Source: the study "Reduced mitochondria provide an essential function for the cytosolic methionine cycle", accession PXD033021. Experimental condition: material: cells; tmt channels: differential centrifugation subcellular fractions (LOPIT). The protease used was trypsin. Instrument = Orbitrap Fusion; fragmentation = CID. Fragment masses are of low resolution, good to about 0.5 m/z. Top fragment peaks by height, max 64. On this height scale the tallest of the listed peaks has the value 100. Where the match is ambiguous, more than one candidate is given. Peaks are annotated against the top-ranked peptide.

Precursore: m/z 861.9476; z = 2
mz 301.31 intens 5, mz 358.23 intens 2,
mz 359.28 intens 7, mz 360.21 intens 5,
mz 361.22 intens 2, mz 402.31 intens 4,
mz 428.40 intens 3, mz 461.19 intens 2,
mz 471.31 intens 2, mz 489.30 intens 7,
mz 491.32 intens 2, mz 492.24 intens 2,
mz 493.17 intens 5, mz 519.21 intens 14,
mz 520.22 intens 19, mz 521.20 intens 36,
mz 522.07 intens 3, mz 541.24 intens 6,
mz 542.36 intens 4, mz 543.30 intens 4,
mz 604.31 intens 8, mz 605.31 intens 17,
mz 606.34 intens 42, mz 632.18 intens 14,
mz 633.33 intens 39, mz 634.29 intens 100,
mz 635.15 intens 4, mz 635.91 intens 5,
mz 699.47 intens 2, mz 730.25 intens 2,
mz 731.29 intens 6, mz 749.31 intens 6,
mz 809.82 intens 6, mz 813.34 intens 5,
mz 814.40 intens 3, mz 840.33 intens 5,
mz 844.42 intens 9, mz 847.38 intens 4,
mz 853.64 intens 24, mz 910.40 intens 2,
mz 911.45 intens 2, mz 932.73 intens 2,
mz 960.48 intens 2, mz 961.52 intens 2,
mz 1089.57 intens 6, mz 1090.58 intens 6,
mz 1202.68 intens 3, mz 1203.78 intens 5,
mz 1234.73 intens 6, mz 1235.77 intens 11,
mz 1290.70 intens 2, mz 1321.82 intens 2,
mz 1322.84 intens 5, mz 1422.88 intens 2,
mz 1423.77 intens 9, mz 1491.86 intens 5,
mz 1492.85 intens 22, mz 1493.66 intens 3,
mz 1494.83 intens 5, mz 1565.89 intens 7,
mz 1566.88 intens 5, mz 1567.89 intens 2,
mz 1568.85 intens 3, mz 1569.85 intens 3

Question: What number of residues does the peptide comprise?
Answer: Residues: 14.

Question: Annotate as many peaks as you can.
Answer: {"y5": 521.20, "y6 +L": 634.29, "y8 +FE": 910.40, "y11 +PLN": 1234.73, "b1 +[TMT6plex]-A": 301.31, "b2 +T": 402.31, "b3 +S": 489.30, "b5 +PL": 699.47, "b6 +N": 813.34, "b7 +F": 960.48, "b8 +E": 1089.57, "b9 +L": 1202.68, "b12 +SSD": 1491.86, "b3-H2O": 471.31, "y5+i": 522.07, "y6+i": 635.15, "b6+i": 814.40}

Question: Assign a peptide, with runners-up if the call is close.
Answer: [TMT6plex]-ATSPLNFELSSDGR [99%]

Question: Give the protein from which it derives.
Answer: Right handed beta helix domain-containing protein (PAPYR_5098, A0ABQ8UM34), residues 949 to 962.

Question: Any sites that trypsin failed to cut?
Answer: It has none.

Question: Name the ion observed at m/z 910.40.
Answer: Identity of m/z 910.40: y8 - the last 8 residues (FELSSDGR), charge 1+.